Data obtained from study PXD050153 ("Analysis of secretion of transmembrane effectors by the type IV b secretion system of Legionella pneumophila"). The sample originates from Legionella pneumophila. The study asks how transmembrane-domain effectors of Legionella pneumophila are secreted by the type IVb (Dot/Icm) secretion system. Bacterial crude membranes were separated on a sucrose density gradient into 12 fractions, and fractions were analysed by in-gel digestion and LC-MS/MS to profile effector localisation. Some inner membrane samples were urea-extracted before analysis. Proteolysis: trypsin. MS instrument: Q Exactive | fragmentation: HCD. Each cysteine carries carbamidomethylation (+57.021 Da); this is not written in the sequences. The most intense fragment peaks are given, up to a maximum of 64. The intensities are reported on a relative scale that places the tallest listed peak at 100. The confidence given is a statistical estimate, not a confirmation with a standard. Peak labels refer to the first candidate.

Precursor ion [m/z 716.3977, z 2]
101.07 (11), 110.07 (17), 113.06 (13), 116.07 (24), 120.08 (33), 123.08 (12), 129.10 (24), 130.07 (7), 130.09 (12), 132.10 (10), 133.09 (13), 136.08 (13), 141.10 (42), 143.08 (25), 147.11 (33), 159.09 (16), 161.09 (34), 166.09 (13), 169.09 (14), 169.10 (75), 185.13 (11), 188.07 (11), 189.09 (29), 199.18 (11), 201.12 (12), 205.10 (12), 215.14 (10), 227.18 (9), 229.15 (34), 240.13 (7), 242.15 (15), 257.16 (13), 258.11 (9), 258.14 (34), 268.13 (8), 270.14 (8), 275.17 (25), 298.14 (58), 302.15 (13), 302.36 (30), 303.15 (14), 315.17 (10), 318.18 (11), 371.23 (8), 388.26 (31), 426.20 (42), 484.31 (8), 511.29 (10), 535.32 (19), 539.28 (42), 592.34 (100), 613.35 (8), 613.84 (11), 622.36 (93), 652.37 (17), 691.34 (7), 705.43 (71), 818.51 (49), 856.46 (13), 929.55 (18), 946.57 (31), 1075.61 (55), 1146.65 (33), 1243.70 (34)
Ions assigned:
| m/z | ion |
|---|---|
| 101.07 | imm(Q) |
| 120.08 | imm(F) |
| 129.10 | y1-H2O+ |
| 130.09 | y1-NH3+ |
| 141.10 | internal PA-CO |
| 147.11 | y1+ |
| 161.09 | a2+ |
| 169.10 | internal PA |
| 189.09 | b2+ |
| 199.18 | internal LI-CO |
| 205.10 | internal GF |
| 227.18 | internal LI |
| 242.15 | internal QL |
| 257.16 | y2-H2O+ |
| 258.11 | internal EQ |
| 258.14 | a3+ |
| 268.13 | b3-H2O+ |
| 270.14 | internal TPA |
| 275.17 | y2+ |
| 298.14 | internal PAE |
| 318.18 | internal IGF |
| 371.23 | y3-NH3+ |
| 388.26 | y3+ |
| 426.20 | internal PAEQ |
| 535.32 | y4+ |
| 539.28 | internal PAEQL |
| 592.34 | y5+ |
| 613.35 | y11-H2O++ |
| 613.84 | y11-NH3++ |
| 622.36 | y11++ |
| 652.37 | internal PAEQLI |
| 705.43 | y6+ |
| 818.51 | y7+ |
| 929.55 | y8-NH3+ |
| 946.57 | y8+ |
| 1075.61 | y9+ |
| 1146.65 | y10+ |
| 1243.70 | y11+ |
Rank 1: STPAEQLIGFLQK (secure)
Mods: none
Elemental formula: C65H106N16O20
Share of listed intensity explained: 76%
From protein: Peptidoglycan D,D-transpeptidase FtsI (ftsI_1, A0A129GGN6)
Species: Legionella pneumophila
Neutral mass: 1430.781 Da
Stretches of unproven order: S1-T2